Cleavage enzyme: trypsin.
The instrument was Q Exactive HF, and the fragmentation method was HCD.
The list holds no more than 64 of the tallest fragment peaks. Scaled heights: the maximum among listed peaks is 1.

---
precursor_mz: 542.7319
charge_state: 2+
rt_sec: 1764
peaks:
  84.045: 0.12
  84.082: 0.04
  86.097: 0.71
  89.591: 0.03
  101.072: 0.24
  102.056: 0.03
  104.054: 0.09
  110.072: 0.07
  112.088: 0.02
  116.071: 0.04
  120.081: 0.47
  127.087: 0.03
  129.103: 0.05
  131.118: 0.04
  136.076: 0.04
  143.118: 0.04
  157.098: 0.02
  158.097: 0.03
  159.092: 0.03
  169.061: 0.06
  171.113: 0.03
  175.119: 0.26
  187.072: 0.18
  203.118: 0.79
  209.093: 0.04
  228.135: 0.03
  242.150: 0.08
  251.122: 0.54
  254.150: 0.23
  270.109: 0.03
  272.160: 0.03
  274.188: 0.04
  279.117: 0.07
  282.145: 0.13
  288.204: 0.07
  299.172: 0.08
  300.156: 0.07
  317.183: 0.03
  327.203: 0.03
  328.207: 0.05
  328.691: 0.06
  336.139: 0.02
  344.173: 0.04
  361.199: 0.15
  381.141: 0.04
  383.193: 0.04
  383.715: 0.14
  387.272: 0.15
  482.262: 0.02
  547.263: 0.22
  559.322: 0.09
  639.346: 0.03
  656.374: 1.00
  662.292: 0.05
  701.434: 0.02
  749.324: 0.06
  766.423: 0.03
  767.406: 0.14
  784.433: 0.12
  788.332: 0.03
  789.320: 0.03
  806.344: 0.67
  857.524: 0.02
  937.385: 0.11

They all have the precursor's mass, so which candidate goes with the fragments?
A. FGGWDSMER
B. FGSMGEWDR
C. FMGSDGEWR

It's C: FMGSDGEWR. Matches among the b and y ions: 2 for A, 3 for B and 9 for C.

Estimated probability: 99%
Peaks accounted for: immonium E-H2O (84.045); immonium E (102.056); immonium M (104.054); immonium R-NH3 (112.088); immonium F (120.081); immonium W (159.092); y1+ (175.119); a2+ (251.122); b2+ (279.117); b3+ (336.139); y2-NH3+ (344.173); y2+ (361.199); y4+ (547.263); y5+ (662.292); y6+ (749.324); y7-H2O+ (788.332); y7-NH3+ (789.320); y7+ (806.344); y8+ (937.385)
Likely co-fragmented peptide: EGIQPGDLVR, charge 2, m/z 542.30; its peaks: b2+ (187.072); y2+ (274.188); b3+ (300.156); y3+ (387.272); y5+ (559.322); y6+ (656.374); y7+ (784.433)